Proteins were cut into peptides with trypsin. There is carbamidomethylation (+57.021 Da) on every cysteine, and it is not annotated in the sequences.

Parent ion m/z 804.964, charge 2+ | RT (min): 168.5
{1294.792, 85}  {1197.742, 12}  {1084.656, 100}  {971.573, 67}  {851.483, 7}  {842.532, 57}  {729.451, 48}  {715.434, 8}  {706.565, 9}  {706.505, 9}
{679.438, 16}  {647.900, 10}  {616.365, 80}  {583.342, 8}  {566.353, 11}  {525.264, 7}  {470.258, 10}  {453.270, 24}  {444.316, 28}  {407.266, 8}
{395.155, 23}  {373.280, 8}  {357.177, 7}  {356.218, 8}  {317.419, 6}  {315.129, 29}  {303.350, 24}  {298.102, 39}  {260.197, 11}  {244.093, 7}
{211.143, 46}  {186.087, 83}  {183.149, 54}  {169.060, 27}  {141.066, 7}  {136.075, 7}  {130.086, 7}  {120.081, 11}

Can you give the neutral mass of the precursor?
1607.913 Da. Working: subtract the proton mass 1.00728 from the m/z, then multiply by 2.

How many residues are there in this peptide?
15 residues in total.

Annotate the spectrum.
| m/z | ion |
|---|---|
| 260.20 | y2 |
| 373.28 | y3 |
| 444.32 | y4 |
| 616.37 | y6 |
| 729.45 | y7 |
| 842.53 | y8 |
| 971.57 | y9 |
| 1084.66 | y10 |
| 1197.74 | y11 |
| 1294.79 | y12 |
| 647.90 | y12^2 |
| 186.09 | b2 |
| 315.13 | b3 |
| 525.26 | b5 |
| 130.09 | y1-NH3 |
| 169.06 | b2-NH3 |
| 298.10 | b3-NH3 |
| 395.16 | b4-NH3 |
| 183.15 | PI-CO internal |
| 211.14 | PI internal |
| 244.09 | NE internal |
| 356.22 | ILE internal |
| 357.18 | LGDA internal |
| 453.27 | EPIL internal |
| 566.35 | PILEL internal |
| 679.44 | PILELL internal |

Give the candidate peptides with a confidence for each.
ANEPILELLGDALLK, probability 99%

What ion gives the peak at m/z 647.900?
The ion at m/z 647.900 is y12^2, corresponding to the last 12 residues (PILELLGDALLK), charge 2+.

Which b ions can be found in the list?
b2, b3 and b5.

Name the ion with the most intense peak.
That's y10 at m/z 1084.656, in other words the last 10 residues (LELLGDALLK), charge 1+.

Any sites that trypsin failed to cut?
None present.